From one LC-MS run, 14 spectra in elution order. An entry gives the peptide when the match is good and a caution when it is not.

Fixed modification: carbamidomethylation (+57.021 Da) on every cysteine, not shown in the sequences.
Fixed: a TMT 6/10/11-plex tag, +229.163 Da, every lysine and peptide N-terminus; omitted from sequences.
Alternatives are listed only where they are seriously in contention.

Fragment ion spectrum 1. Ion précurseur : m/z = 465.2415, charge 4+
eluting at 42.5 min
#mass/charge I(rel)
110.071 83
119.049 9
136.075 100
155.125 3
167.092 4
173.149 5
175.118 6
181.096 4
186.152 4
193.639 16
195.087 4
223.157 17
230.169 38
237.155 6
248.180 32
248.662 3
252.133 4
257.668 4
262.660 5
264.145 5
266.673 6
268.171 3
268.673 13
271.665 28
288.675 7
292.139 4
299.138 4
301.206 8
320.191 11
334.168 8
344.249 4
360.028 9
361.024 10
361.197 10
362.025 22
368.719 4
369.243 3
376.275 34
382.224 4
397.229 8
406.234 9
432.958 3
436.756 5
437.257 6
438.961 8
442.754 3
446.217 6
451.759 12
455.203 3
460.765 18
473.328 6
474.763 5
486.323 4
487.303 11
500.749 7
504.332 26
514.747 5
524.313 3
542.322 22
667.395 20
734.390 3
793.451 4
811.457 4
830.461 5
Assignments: 376.275 y1 +K; 504.332 y2 +Q; 667.395 y3 +Y; 830.461 y4 +Y; 193.639 b1++ +R; 237.155 b2++ +S; 446.217 b6++; 514.747 b7++ +H; 486.323 y2-H2O; 487.303 y2-NH3; 542.322 b3-H3PO4; 271.665 b3-H3PO4++; 320.191 b4-H3PO4++; 368.719 b5-H3PO4++; 793.451 b6-H3PO4; 397.229 b6-H3PO4++; 167.092 internal GH-CO; 195.087 internal GH; 252.133 internal PPG; 292.139 internal PGH; 455.203 internal PGHY; 110.071 immonium H; 136.075 immonium Y; 230.169 tag ion
Ranked matches:
1. RSS[+79.9663]PPGHYYQK, fairly high, 95%

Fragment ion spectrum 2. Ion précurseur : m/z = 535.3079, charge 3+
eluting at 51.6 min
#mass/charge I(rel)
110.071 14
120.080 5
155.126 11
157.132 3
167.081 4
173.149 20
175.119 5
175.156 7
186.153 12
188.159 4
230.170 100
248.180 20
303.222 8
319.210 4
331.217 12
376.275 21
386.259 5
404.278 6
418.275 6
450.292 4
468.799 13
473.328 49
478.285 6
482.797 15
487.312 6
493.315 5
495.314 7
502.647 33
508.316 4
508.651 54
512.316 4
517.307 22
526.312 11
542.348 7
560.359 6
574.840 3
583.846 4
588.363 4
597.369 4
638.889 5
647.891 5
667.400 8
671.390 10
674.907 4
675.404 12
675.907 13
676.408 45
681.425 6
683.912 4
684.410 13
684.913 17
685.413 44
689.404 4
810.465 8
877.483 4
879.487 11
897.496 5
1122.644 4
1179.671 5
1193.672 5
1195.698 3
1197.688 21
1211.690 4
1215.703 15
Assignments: 376.275 y1 +K; 473.328 y2 +P; 331.217 b1 +T; 478.285 b2 +F; 418.275 b3++ +K; 482.797 b4++ +E; 542.348 y3-H3PO4; 671.390 y4-H3PO4; 588.363 y6-H3PO4++; 517.307 b5-H3PO4++; 303.222 a1; 450.292 a2; 502.647 prec-H3PO4+++; 120.080 immonium F; 230.170 tag ion
Ranked matches:
1. TFKES[+79.9663]PK, high, 99%

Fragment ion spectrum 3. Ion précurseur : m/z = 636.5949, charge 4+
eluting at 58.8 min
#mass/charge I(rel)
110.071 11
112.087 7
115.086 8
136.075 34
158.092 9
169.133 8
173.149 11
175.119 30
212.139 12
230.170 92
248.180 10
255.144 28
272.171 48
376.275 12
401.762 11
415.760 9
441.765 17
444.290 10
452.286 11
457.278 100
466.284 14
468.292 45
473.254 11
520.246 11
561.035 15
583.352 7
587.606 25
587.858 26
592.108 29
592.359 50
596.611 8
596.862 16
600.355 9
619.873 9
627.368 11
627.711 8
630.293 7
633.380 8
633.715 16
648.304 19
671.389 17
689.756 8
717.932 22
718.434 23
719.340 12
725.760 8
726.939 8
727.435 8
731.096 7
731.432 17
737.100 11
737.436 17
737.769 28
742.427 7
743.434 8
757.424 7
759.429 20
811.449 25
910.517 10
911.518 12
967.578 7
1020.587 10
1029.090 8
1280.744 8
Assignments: 175.119 y1 +R; 272.171 y2 +P; 468.292 y4 +PV; 473.254 b3 +GGE; 415.760 b4++ +K; 158.092 y1-NH3; 255.144 y2-NH3; 619.873 y10-H3PO4++; 717.932 y12-H3PO4++; 457.278 b5-H3PO4++; 627.368 b9-H3PO4++; 112.087 immonium R-NH3; 230.170 tag ion; 718.434 y12-H3PO4++ iso1
Ranked matches:
1. GGEKT[+79.9663]PVSGSLKS[+79.9663]PVPR, fairly high, 85%
2. GGEKT[+79.9663]PVSGS[+79.9663]LKSPVPR, very low, 10%
Too few site-determining ions to place the modification firmly.

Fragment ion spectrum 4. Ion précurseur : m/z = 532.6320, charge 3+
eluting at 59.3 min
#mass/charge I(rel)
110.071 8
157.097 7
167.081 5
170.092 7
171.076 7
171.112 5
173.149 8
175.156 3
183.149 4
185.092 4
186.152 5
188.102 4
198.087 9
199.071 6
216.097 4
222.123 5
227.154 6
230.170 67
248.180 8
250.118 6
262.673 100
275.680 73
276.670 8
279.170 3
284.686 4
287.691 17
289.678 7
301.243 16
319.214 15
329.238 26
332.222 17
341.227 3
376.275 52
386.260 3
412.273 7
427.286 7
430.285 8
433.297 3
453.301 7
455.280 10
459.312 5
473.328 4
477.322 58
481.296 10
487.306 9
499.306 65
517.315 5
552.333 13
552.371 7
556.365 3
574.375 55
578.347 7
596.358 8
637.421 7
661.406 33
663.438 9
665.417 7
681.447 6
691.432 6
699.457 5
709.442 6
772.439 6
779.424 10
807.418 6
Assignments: 376.275 y1 +K; 477.322 y2 +T; 574.375 y3 +P; 287.691 y3++; 661.406 y4 +S; 329.238 b1 +V; 430.285 b2 +T; 807.418 b5 +S[+79.9663]PL; 459.312 y2-H2O; 556.365 y3-H2O; 772.439 y5-NH3; 412.273 b2-H2O; 499.306 b3-H3PO4; 596.358 b4-H3PO4; 709.442 b5-H3PO4; 301.243 a1; 779.424 a5; 157.097 internal SP-CO; 167.081 internal SP-H2O; 185.092 internal SP; 188.102 internal QS-CO; 198.087 internal QS-H2O; 216.097 internal QS; 230.170 tag ion
Ranked matches:
1. VTS[+79.9663]PLQSPTK, high, 98%

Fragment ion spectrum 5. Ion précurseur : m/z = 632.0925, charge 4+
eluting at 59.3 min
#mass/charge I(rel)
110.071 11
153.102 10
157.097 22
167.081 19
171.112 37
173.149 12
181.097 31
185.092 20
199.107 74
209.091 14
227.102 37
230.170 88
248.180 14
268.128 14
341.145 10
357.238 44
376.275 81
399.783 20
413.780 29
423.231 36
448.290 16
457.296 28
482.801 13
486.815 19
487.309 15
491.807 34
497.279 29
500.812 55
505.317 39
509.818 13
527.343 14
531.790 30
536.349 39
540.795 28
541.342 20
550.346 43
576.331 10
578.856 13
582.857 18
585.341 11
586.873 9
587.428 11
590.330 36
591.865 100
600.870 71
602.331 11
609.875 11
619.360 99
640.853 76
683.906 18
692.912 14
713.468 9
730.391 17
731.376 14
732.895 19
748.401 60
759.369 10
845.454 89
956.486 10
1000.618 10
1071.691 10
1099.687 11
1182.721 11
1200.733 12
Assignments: 376.275 y1 +K; 505.317 y2 +E; 619.360 y3 +N; 748.401 y4 +E; 845.454 y5 +P; 423.231 y5++; 587.428 b1 +K; 487.309 y2-H2O; 602.331 y3-NH3; 730.391 y4-H2O; 731.376 y4-NH3; 713.468 b3-H3PO4; 357.238 b3-H3PO4++; 413.780 b4-H3PO4++; 457.296 b5-H3PO4++; 497.279 b5-H2O++; 1000.618 b6-H3PO4; 500.812 b6-H3PO4++; 540.795 b6-H2O++; 1099.687 b7-H3PO4; 550.346 b7-H3PO4++; 590.330 b7-H2O++; 1200.733 b8-H3PO4; 600.870 b8-H3PO4++; 640.853 b8-H2O++; 692.912 b10-H3PO4++; 732.895 b10-H2O++; 157.097 internal PS-CO; 167.081 internal PS-H2O; 171.112 internal TP-CO; 181.097 internal TP-H2O; 185.092 internal PS; 199.107 internal TP; 209.091 internal PE-H2O; 227.102 internal PE; 341.145 internal PEN; 230.170 tag ion
Ranked matches:
1. KGS[+79.9663]LSSVTPSPTPENEK, high, 99%

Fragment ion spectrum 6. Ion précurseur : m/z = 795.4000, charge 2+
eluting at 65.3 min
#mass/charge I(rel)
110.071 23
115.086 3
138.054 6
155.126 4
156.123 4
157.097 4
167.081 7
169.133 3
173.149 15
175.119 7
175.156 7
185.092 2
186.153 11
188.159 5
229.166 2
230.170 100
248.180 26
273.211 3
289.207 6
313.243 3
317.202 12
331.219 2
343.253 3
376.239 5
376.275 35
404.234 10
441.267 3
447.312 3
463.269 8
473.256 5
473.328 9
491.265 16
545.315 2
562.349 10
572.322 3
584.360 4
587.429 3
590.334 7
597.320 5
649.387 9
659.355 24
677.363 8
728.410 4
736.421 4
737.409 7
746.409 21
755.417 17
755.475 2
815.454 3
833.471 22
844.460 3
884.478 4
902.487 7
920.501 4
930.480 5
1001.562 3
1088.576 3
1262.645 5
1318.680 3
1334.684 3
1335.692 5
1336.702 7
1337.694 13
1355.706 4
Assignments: 376.275 y1 +K; 562.349 y2 +W; 649.387 y3 +S; 736.421 y4 +S; 833.471 y5 +P; 317.202 b1 +S; 404.234 b2 +S; 491.265 b3 +S; 590.334 b4 +V; 815.454 y5-H2O; 902.487 y6-H3PO4; 1001.562 y7-H3PO4; 473.256 b3-H2O; 572.322 b4-H2O; 659.355 b5-H3PO4; 930.480 b8-H3PO4; 289.207 a1; 376.239 a2; 463.269 a3; 746.409 prec-H3PO4++; 230.170 tag ion
Ranked matches:
1. SSSVS[+79.9663]PSSWK, high, 99%

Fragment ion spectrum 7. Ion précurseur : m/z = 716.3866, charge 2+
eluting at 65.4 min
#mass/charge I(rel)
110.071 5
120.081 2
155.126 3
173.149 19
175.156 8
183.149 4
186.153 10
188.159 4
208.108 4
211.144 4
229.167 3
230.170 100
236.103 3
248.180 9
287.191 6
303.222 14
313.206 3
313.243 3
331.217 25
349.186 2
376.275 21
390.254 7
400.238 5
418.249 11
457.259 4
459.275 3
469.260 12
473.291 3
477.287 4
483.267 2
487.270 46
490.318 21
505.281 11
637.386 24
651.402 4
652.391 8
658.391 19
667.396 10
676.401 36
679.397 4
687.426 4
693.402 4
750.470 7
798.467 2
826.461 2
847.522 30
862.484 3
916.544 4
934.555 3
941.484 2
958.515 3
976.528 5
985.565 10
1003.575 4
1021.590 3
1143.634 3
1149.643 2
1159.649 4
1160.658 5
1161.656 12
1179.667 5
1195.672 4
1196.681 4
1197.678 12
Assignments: 376.275 y1 +K; 490.318 y2 +N; 637.386 y3 +F; 750.470 y4 +L; 847.522 y5 +P; 331.217 b1 +T; 418.249 b2 +S; 473.291 y2-NH3; 916.544 y6-H3PO4; 1003.575 y7-H3PO4; 400.238 b2-H2O; 487.270 b3-H3PO4; 958.515 b7-H3PO4; 303.222 a1; 390.254 a2; 667.396 prec-H3PO4++; 120.081 immonium F; 230.170 tag ion
Ranked matches:
1. TSS[+79.9663]PLFNK, fairly high, 95%

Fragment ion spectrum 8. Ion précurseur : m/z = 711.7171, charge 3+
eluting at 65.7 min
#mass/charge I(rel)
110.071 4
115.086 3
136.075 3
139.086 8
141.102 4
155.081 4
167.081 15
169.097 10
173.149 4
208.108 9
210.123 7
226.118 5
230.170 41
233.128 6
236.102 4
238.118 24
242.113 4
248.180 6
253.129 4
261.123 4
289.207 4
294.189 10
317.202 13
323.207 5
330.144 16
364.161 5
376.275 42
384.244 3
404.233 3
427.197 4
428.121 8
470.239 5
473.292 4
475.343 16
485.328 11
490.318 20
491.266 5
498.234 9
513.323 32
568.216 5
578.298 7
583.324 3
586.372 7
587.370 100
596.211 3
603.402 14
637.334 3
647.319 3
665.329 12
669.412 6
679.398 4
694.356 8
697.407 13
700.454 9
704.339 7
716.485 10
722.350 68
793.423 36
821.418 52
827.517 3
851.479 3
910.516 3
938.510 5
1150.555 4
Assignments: 376.275 y1 +K; 475.343 y2 +V; 603.402 y3 +Q; 716.485 y4 +L; 317.202 b1 +S; 513.323 b3 +PV; 697.407 b5 +PS; 851.479 b7 +PG; 938.510 b8 +S; 586.372 y3-NH3; 827.517 y5-NH3; 679.398 b5-H2O; 289.207 a1; 485.328 a3; 669.412 a5; 910.516 a8; 242.113 internal SPG; 230.170 tag ion
Ranked matches:
1. SPVPSPGSSS[+79.9663]PQLQVK, medium, 80%
2. SPVPSPGSS[+79.9663]SPQLQVK, very low, 20%
Too few site-determining ions to place the modification firmly.

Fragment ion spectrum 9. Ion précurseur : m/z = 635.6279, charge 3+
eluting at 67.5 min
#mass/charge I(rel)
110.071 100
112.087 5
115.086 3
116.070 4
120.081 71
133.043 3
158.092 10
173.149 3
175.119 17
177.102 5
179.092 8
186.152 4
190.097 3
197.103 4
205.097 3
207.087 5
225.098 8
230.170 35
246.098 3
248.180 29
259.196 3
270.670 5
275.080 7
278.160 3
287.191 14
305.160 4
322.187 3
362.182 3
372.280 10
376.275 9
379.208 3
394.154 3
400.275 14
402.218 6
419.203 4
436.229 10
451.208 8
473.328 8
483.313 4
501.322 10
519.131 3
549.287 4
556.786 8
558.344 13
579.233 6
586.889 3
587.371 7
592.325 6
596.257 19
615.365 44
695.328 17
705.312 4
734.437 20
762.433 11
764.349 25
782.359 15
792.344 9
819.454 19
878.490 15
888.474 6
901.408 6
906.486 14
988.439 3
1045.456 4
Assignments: 175.119 y1 +R; 322.187 y2 +F; 379.208 y3 +G; 436.229 y4 +G; 596.257 y5 +C; 695.328 y6 +V; 287.191 b1 +G; 400.275 b2 +L; 501.322 b3 +T; 558.344 b4 +G; 615.365 b5 +G; 762.433 b6 +F; 819.454 b7 +G; 906.486 b8 +S; 792.344 b14++; 158.092 y1-NH3; 305.160 y2-NH3; 362.182 y3-NH3; 419.203 y4-NH3; 579.233 y5-NH3; 764.349 y7-H3PO4; 901.408 y8-H3PO4; 451.208 y8-H3PO4++; 988.439 y9-H3PO4; 1045.456 y10-H3PO4; 483.313 b3-H2O; 888.474 b8-H2O; 556.786 b10-H3PO4++; 259.196 a1; 372.280 a2; 473.328 a3; 587.371 a5; 734.437 a6; 878.490 a8; 177.102 internal GF-CO; 197.103 internal SH-CO; 205.097 internal GF; 207.087 internal SH-H2O; 225.098 internal SH; 275.080 internal CGG; 110.071 immonium H; 112.087 immonium R-NH3; 120.081 immonium F; 133.043 immonium C(cam); 230.170 tag ion
Ranked matches:
1. GLTGGFGSHS[+79.9663]VCGGFR, high, 98%

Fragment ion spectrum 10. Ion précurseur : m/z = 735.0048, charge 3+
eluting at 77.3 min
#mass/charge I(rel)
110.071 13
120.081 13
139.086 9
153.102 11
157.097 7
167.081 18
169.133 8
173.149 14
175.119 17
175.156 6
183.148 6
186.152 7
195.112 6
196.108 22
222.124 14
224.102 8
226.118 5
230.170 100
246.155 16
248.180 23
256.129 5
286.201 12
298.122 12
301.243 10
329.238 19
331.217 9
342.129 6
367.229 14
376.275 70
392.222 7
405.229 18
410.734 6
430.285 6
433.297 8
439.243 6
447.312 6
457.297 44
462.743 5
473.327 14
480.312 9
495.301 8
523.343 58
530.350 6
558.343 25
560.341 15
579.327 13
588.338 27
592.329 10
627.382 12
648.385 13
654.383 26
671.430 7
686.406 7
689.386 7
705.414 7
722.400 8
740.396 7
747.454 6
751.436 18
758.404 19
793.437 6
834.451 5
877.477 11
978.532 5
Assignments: 376.275 y1 +K; 523.343 y2 +F; 654.383 y3 +M; 751.436 y4 +P; 329.238 b1 +V; 457.297 b2 +Q; 588.338 b3 +M; 689.386 b4 +T; 410.734 y5-H3PO4++; 877.477 y6-H3PO4; 439.243 y6-H3PO4++; 978.532 y7-H3PO4; 758.404 b5-H3PO4; 301.243 a1; 560.341 a3; 120.081 immonium F; 230.170 tag ion
Ranked matches:
1. VQMTS[+79.9663]PSSTGS[+79.9663]PMFK, fairly high, 85%
2. VQMTSPSS[+79.9663]TGS[+79.9663]PMFK, very low, 5%
Too few site-determining ions to place the modification firmly.

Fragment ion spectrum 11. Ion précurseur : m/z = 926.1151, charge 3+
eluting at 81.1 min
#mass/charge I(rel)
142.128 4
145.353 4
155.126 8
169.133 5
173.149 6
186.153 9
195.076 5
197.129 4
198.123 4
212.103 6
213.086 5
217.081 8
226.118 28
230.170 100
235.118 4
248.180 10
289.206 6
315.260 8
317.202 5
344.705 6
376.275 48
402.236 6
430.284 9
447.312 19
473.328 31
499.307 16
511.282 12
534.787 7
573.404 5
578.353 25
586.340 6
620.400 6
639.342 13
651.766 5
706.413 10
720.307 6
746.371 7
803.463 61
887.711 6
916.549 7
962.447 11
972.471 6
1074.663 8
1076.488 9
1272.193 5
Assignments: 376.275 y1 +K; 447.312 y2 +A; 578.353 y3 +M; 706.413 y4 +Q; 803.463 y5 +P; 402.236 y5++; 916.549 y6 +L; 317.202 b1 +S; 430.284 b2 +L; 499.307 b3-H3PO4; 586.340 b4-H3PO4; 746.371 b5-H3PO4; 962.447 b7-H3PO4; 1076.488 b8-H3PO4; 289.206 a1; 198.123 internal PQ-CO; 217.081 internal SE; 226.118 internal PQ; 230.170 tag ion
Ranked matches:
1. SLS[+79.9663]SCSENQSEAGTLLPQMAK, medium, 75%
2. SLSS[+79.9663]CSENQSEAGTLLPQMAK, very low, 15%
3. SLSSCS[+79.9663]ENQSEAGTLLPQMAK, very low, 5%
Too few site-determining ions to place the modification firmly.

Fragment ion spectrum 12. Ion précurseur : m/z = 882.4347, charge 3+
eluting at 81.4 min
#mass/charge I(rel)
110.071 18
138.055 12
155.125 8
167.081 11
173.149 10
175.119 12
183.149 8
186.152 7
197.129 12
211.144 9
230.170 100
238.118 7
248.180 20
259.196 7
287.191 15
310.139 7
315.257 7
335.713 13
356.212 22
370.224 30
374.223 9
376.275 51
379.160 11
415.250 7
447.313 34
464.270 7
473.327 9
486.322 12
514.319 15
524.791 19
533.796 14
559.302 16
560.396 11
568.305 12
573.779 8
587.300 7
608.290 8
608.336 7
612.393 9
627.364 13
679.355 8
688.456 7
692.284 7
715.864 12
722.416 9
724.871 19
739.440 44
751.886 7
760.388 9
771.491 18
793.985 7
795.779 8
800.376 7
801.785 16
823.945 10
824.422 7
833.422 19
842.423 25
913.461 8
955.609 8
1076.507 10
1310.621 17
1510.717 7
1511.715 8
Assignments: 376.275 y1 +K; 447.313 y2 +A; 560.396 y3 +L; 688.456 y4 +Q; 287.191 b1 +G; 415.250 b3 +AG; 514.319 b4 +V; 335.713 b5++ +R; 573.779 b9++; 771.491 y5-CH4SO; 955.609 y7-CH4SO; 739.440 b6-H3PO4; 370.224 b6-H3PO4++; 524.791 b9-H3PO4++; 608.290 b10-H3PO4++; 800.376 b14-H3PO4++; 259.196 a1; 486.322 a4; 310.139 internal PPD; 230.170 tag ion
Ranked matches:
1. GAGVRS[+79.9663]PPDS[+79.9663]PTDALM[+15.9949]QLAK, medium, 80%
2. GAGVRS[+79.9663]PPDSPT[+79.9663]DALM[+15.9949]QLAK, very low, 15%
Too few site-determining ions to place the modification firmly.

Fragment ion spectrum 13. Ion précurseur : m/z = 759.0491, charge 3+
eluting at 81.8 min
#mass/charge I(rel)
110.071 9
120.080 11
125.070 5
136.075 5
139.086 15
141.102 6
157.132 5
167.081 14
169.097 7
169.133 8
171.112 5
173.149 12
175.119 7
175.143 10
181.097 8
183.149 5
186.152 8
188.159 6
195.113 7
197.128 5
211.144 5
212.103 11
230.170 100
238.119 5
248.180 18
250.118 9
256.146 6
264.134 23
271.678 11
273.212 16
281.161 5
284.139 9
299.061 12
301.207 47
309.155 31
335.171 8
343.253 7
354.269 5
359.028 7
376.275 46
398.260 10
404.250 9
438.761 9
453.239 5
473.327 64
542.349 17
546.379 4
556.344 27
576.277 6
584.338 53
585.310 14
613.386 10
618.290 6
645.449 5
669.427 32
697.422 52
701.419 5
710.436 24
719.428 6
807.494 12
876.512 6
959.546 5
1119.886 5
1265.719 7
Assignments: 376.275 y1 +K; 473.327 y2 +P; 453.239 y6++; 301.207 b1 +A; 398.260 b2 +P; 584.338 b3 +W; 697.422 b4 +I; 542.349 y3-H3PO4; 271.678 y3-H3PO4++; 613.386 y4-H3PO4; 710.436 y5-H3PO4; 807.494 y6-H3PO4; 404.250 y6-H3PO4++; 273.212 a1; 556.344 a3; 669.427 a4; 141.102 internal PA-CO; 169.097 internal PA; 183.149 internal IP-CO; 195.113 internal PP; 211.144 internal IP; 212.103 internal PN; 256.146 internal PW-CO; 284.139 internal PW; 309.155 internal PPN; 230.170 tag ion
Ranked matches:
1. APWIPPNPTS[+79.9663]PPAS[+79.9663]PK, medium, 80%
2. APWIPPNPT[+79.9663]SPPAS[+79.9663]PK, very low, 15%
Too few site-determining ions to place the modification firmly.

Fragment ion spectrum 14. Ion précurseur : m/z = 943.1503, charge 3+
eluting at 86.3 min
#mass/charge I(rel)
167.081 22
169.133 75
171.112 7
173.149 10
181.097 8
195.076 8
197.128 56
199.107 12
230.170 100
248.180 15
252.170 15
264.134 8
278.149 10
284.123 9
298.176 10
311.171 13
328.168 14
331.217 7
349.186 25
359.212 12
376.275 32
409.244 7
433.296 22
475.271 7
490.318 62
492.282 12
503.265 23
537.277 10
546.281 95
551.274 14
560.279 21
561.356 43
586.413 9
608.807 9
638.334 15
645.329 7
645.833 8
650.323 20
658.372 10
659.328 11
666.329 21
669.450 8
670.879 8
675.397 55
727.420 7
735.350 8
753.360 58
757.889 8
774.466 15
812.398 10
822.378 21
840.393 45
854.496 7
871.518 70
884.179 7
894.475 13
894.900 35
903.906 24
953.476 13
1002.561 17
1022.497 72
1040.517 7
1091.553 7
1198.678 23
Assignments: 376.275 y1 +K; 433.296 y2 +G; 490.318 y3 +G; 561.356 y4 +A; 675.397 y5 +N; 774.466 y6 +V; 871.518 y7 +P; 1002.561 y8 +M; 1198.678 y10 +PV; 359.212 b1 +E; 503.265 b3 +GS; 666.329 b4 +Y; 753.360 b5 +S; 840.393 b6 +S; 953.476 b7 +L; 658.372 y5-NH3; 735.350 b5-H2O; 822.378 b6-H2O; 1022.497 b8-H3PO4; 331.217 a1; 475.271 a3; 638.334 a4; 812.398 a6; 169.133 internal PV-CO; 171.112 internal PT-CO; 181.097 internal PT-H2O; 197.128 internal PV; 199.107 internal PT; 298.176 internal TPV; 311.171 internal PVN; 328.168 internal PVM; 409.244 internal PPTL; 230.170 tag ion
Ranked matches:
1. EGSYSSLS[+79.9663]PPTLTPVMPVNAGGK, fairly high, 95%

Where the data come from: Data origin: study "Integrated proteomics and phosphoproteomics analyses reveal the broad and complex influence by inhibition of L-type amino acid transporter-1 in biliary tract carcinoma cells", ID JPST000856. Sample organism: Homo sapiens. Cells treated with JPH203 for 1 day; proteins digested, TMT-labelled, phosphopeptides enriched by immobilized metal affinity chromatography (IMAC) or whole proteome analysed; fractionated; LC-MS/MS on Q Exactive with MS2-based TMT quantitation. Sample conditions: strain: HuCCT1; material: biliary tract cancer cells; extract: IMAC phosphopeptide enrichment. enzyme=trypsin. Instrument of acquisition: Q Exactive.